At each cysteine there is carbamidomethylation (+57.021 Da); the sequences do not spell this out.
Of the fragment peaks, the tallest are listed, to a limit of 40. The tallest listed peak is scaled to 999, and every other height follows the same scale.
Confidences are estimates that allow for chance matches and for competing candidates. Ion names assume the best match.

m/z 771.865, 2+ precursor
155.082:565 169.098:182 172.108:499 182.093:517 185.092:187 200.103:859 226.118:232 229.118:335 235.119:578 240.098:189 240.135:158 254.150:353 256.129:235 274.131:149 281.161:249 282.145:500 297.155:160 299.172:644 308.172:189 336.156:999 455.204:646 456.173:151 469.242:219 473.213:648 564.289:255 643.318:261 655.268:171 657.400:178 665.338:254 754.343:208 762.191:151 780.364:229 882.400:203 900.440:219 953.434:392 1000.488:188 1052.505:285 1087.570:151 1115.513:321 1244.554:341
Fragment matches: y3 at 336.156, b2 at 200.103, y4 at 473.213, y4-H2O at 455.204, b3 at 299.172, int. HP at 235.119, int. PG at 155.082, b2-H2O at 182.093, b3-NH3 at 282.145, a2 at 172.108, b10-H2O at 953.434, y12 at 1244.554, int. VE at 229.118, y11 at 1115.513, b11-H2O at 1052.505, y6 at 643.318, b3-H2O at 281.161, b8-H2O at 754.343, b9-H2O at 882.400, int. AVH at 308.172, y10 at 1000.488
Sequence: QAVEDTGAQAVHPGY [0.99]
PTMs: none; Molecular formula: C66H99N19O24; Calculated mass: 1541.7110 Da; Intensity explained: 71%; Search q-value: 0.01; From protein: Propionyl-CoA carboxylase alpha chain, mitochondrial (pcca-1, Q19842); Organism: Caenorhabditis elegans; Neutral mass: 1541.715 Da

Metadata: The sample was sourced from Caenorhabditis elegans. Experimental condition: strain: syp-4::ha(ie29); gfp::cosa-1(meIs8); genotype: HA-tagged SYP-4, GFP-tagged COSA-1; material: meiotic nuclei from germline; time: young adult (48 hours after L1); medium: peptone-enriched nematode growth medium with E. coli OP50; treatment: bait: anti-HA antibody (SYP-4::HA); extract: anti-HA immunoprecipitation, in-gel digestion. The proteins underwent chymotrypsin digestion.